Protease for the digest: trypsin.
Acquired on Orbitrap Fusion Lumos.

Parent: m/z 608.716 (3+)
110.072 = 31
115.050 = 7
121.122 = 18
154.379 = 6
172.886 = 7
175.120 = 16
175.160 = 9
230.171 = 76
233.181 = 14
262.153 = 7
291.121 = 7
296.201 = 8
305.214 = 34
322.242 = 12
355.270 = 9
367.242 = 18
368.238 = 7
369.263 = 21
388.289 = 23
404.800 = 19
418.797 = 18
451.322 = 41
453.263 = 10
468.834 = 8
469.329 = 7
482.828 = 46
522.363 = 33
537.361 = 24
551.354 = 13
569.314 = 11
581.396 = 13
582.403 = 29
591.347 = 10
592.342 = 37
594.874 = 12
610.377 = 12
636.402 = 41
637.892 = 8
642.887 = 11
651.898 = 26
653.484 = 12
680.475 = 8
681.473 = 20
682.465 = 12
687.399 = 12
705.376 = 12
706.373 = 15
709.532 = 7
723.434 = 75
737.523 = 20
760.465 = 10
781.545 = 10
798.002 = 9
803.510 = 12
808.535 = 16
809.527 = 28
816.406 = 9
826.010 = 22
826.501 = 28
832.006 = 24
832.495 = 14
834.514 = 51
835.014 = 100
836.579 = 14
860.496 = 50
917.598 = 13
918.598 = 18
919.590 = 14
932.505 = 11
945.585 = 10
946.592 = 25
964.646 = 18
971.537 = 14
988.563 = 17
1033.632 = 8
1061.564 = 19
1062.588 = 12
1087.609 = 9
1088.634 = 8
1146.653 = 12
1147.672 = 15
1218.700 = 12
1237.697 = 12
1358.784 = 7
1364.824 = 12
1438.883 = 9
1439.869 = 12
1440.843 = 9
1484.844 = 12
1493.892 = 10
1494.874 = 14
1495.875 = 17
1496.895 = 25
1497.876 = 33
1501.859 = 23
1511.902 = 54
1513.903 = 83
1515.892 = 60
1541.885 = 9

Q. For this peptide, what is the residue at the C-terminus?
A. Lysine, written K.

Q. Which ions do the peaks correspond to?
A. 451.32 [y1 +K(tmtpro)] | 522.36 [y2 +A] | 636.40 [y3 +N] | 723.43 [y4 +S] | 860.50 [y5 +H] | 988.56 [y6 +Q] | 1087.61 [y7 +V] | 737.52 [b1 +(tmtpro)-K(tmtpro)] | 369.26 [b1++] | 836.58 [b2 +V] | 418.80 [b2++] | 964.65 [b3 +Q] | 482.83 [b3++] | 551.35 [b4++ +H] | 594.87 [b5++ +S] | 651.90 [b6++ +N] | 971.54 [y6-NH3] | 642.89 [b6-H2O++] | 709.53 [a1] | 110.07 [H immonium] | 305.21 [cleaved tag]

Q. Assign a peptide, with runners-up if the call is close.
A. (tmtpro)-K(tmtpro)VQHSNAK(tmtpro)
Confidence: confident

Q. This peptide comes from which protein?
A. AP-2 complex subunit alpha-1 (Ap2a1, P17426), residues 299 to 306 (shared; other genes: 1).

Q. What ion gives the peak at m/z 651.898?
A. m/z 651.898 is labelled b6++, which refers to the first 6 residues (KVQHSN), charge 2+.

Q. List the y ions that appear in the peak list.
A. y1, y2, y3, y4, y5, y6 and y7.

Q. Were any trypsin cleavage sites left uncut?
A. The missed-cleavage count is 1, with no cut after K1.